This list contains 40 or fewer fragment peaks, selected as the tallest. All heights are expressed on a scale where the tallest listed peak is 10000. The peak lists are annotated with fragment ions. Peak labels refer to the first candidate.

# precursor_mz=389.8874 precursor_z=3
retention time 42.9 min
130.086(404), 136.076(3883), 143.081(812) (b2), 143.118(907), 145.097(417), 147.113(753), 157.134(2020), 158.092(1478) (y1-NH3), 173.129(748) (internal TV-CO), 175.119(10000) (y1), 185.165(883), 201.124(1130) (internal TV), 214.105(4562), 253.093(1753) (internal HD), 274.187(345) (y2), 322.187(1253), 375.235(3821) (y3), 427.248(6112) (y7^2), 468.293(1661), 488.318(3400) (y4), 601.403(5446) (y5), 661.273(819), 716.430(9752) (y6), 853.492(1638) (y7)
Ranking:
1. AATAHDLLTVR | 99%
Modified residues: none; Molecular formula: C50H86N16O16; Calculated mass: 1166.6408 Da; Precursor mass error: -0.3 ppm; Matched intensity: 73%; Neutral mass: 1166.640 Da; Stretches of unproven order: T3-A4

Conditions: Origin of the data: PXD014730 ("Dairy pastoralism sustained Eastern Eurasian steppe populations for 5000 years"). Cleavage enzyme: trypsin. The instrument in this experiment was Q Exactive.